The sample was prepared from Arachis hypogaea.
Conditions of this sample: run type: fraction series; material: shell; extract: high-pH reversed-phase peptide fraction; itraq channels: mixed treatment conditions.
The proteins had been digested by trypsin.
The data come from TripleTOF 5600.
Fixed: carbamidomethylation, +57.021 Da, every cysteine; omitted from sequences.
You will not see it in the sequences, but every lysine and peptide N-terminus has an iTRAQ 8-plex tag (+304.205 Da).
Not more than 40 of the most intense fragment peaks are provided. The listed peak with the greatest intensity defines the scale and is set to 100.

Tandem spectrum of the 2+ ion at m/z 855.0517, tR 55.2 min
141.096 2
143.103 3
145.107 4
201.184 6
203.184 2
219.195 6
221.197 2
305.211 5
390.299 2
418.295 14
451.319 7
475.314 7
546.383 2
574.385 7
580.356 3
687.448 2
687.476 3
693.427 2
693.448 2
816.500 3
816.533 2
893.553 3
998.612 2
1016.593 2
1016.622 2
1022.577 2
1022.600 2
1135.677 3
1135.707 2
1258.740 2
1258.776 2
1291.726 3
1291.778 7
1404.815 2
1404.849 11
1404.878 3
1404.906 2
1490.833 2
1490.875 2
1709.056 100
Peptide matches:
* IGVIESLLEK: secure, 99%
Modified residues: only the fixed ones; Calculated mass: 1708.0596 Da; Mass error: +17.1 ppm; Residues whose order the peaks leave open: S6-L7
Peak assignments:
141.096 2 ?
143.103 3 ?
145.107 4 ?
201.184 6 ?
203.184 2 ?
219.195 6 ?
221.197 2 ?
305.211 5 whole tag
390.299 2 a1
418.295 14 b1
451.319 7 y1
475.314 7 b2
546.383 2 a3
574.385 7 b3
580.356 3 y2
687.448 2 ?
687.476 3 b4
693.427 2 ?
693.448 2 y3
816.500 3 b5
816.533 2 ?
893.553 3 y5
998.612 2 b7-H2O
1016.593 2 ?
1016.622 2 b7
1022.577 2 ?
1022.600 2 y6
1135.677 3 y7
1135.707 2 ?
1258.740 2 b9
1258.776 2 ?
1291.726 3 ?
1291.778 7 y9
1404.815 2 ?
1404.849 11 ?
1404.878 3 ?
1404.906 2 ?
1490.833 2 ?
1490.875 2 ?
1709.056 100 p